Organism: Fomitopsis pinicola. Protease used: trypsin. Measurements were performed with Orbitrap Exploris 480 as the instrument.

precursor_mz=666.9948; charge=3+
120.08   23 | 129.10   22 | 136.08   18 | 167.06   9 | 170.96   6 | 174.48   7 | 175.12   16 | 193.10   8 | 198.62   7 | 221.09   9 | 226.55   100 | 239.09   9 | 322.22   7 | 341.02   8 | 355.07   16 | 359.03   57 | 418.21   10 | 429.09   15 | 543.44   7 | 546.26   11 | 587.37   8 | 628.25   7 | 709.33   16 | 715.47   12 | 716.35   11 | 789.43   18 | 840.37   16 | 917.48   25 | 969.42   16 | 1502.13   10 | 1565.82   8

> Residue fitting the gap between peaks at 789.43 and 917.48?
The gap comes to 128.05. The residue that fits is glutamine (Q), residue mass 128.06.

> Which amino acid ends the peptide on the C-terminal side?
Residue: arginine (R).

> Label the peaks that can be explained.
175.12 is y1 +R, 418.21 is y3 +QD, 546.26 is y4 +Q, 709.33 is y5 +Y, 840.37 is y6 +M, 969.42 is y7 +E, 587.37 is b5, 789.43 is b7 +SD, 917.48 is b8 +Q, 120.08 is Imm-F, 136.08 is Imm-Y

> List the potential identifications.
RFAVLSDQLEMYQQDR
Certainty: very strong